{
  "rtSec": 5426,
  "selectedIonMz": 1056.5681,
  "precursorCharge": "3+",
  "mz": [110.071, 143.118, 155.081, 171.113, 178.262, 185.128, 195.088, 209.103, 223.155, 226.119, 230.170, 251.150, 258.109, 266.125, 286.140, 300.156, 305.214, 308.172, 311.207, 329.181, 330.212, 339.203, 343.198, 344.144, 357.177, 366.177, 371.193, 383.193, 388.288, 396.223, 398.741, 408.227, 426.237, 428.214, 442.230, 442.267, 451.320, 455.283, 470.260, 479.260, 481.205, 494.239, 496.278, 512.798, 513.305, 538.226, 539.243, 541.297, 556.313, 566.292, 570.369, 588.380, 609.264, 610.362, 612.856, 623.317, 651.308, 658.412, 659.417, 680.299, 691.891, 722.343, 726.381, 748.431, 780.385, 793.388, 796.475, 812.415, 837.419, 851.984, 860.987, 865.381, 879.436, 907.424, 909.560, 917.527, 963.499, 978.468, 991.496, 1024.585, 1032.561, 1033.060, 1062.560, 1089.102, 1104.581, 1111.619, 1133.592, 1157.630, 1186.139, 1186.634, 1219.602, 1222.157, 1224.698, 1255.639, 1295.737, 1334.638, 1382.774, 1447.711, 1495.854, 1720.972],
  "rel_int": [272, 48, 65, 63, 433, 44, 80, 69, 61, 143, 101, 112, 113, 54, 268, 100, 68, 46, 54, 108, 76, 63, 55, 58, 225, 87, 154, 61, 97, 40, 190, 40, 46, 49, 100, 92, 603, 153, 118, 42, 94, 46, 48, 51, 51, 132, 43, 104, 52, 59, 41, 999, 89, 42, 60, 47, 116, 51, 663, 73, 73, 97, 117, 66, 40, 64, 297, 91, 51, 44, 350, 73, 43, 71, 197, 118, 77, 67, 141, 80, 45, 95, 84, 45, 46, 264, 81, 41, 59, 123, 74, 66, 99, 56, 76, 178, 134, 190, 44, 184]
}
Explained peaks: 588.38 -> y2, 659.42 -> y3, 451.32 -> y1, 860.99 -> y14++, 796.48 -> y4, 110.07 -> imm H, 286.14 -> b3, 1111.62 -> y7, 357.18 -> b4, 909.56 -> y5, 1447.71 -> b15, 398.74 -> y4++, 1720.97 -> y14, 1334.64 -> b14, 371.19 -> int. ADAL, 455.28 -> y5++, 226.12 -> int. PGA, 991.50 -> b11, 1382.77 -> y10, 1186.63 -> y20++ iso1, 470.26 -> b5, 917.53 -> y15++, 726.38 -> b8, 258.11 -> int. ADA, 251.15 -> int. HL, 329.18 -> a4, 541.30 -> b6, 300.16 -> int. DAL, 1224.70 -> y8, 1033.06 -> y17++ iso1, 481.21 -> int. HLDD, 442.27 -> a5, 366.18 -> int. HLD, 1024.59 -> y6, 195.09 -> int. GH, 963.50 -> b21-H2O++, 330.21 -> y3++, 1295.74 -> y9, 1219.60 -> b13, 691.89 -> y10++, 209.10 -> int. HA, 305.21 -> cleaved tag, 748.43 -> y11++, 155.08 -> int. PG, 339.20 -> int. LPGA, 171.11 -> b2, 223.16 -> int. HL-CO, 383.19 -> int. DLPG, 612.86 -> y8++, 1186.14 -> y20++, 344.14 -> int. LDD, 343.20 -> int. ALSA, 266.13 -> int. AGH, 556.31 -> y7++, 837.42 -> b10-NH3, 513.31 -> a6, 512.80 -> y6++, 143.12 -> a2, 308.17 -> int. GHL, 1104.58 -> b12, 426.24 -> int. PGALS, 1032.56 -> y17++, 1089.10 -> y18++, 185.13 -> int. AL, 1495.85 -> y11, 851.98 -> y14-H2O++, 1157.63 -> y19++, 570.37 -> y2-H2O, 780.39 -> b9-NH3
First choice: VADALANAAGHLDDLPGALSALSDLHAHK(tmtpro) (prob. 0.99)
Mods: a TMTpro tag on K29
Chemical formula: C132[13C]7H224N38[15N]2O44
Calculated monoisotopic mass: 3166.6696 Da
Mass error: +4.1 ppm
Bond coverage: 24 of 28
Neutral mass: 3166.682 Da
Order not shown by the fragments: V1-A2, N7-A8, P16-A18

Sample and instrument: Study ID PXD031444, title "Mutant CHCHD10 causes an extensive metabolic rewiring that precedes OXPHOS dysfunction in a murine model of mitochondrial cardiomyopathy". Source organism: Mus musculus. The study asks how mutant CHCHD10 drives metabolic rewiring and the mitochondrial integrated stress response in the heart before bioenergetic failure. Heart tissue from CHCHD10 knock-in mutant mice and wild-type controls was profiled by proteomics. Recorded for this sample: material: heart. Enzyme used for proteolysis: trypsin. The instrument was Orbitrap Fusion Lumos, and the fragmentation method was HCD.